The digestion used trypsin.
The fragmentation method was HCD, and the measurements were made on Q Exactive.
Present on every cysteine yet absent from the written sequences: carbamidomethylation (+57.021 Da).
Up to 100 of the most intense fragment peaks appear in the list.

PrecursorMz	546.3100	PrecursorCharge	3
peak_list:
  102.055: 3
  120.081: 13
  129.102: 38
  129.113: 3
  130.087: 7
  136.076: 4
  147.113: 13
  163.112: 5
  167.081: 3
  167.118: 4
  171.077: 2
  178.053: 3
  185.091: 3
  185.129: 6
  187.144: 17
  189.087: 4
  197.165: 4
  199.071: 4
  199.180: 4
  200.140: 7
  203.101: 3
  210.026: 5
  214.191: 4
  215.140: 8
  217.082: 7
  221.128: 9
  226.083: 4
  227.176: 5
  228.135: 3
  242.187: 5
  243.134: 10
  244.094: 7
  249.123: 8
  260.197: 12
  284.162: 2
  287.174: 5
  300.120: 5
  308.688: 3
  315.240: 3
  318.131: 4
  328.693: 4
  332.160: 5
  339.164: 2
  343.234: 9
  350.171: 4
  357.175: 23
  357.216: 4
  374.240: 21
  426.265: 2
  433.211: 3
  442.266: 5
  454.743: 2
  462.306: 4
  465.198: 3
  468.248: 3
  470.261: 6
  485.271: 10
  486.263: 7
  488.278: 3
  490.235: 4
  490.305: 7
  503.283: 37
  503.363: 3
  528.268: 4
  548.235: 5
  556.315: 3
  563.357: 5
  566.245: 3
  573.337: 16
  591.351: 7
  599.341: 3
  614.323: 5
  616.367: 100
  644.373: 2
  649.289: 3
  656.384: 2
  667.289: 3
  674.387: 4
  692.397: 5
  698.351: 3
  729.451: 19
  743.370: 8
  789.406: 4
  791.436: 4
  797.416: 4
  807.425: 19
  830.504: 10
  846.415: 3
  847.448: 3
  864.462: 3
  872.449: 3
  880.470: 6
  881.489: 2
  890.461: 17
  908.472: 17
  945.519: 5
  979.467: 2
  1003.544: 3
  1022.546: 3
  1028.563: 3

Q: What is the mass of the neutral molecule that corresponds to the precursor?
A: 1635.908 Da; that is (m/z − 1.00728) times 3.

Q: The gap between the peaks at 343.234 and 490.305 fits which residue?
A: Here the gap is 147.071, a match for phenylalanine (F) with its residue mass of 147.068.

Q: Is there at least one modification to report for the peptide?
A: No.

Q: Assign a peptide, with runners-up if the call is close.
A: KITFTTDTILENLK
P(correct): 0.99
Lower-ranked matches: none found

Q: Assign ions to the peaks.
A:
102.055	immonium E
120.081	immonium F
129.102	y1-H2O
130.087	y1-NH3
147.113	y1
185.091	internal TT-H2O
187.144	internal IT-CO
189.087	internal TD-CO
199.071	internal TD-H2O
199.180	internal IL-CO
200.140	internal NL-CO
203.101	internal TT
214.191	a2
215.140	internal IT
217.082	internal TD
221.128	internal TF-CO
226.083	internal EN-H2O
227.176	internal IL
228.135	internal NL
242.187	b2
243.134	internal LE
244.094	internal EN
249.123	internal TF
260.197	y2
287.174	b5-H2O^2+
300.120	internal TTD-H2O
308.688	y5^2+
315.240	a3
318.131	internal TTD
332.160	internal TFT-H2O
339.164	internal LEN-H2O
343.234	b3
350.171	internal TFT
357.175	internal LEN
357.216	y3-NH3
374.240	y3
454.743	b8^2+
462.306	a4
465.198	internal FTTD
470.261	internal ILEN
485.271	y4-H2O
490.305	b4
503.283	y4
563.357	a5
573.337	b5-H2O
591.351	b5
599.341	y5-NH3
616.367	y5
674.387	b6-H2O
692.397	b6
729.451	y6
807.425	b7
830.504	y7
890.461	b8-H2O
908.472	b8
945.519	y8
1003.544	b9-H2O
1028.563	y9-H2O

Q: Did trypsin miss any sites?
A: 1 altogether: after K1.

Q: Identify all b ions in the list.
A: b2, b3, b4, b5, b6, b7 and b8.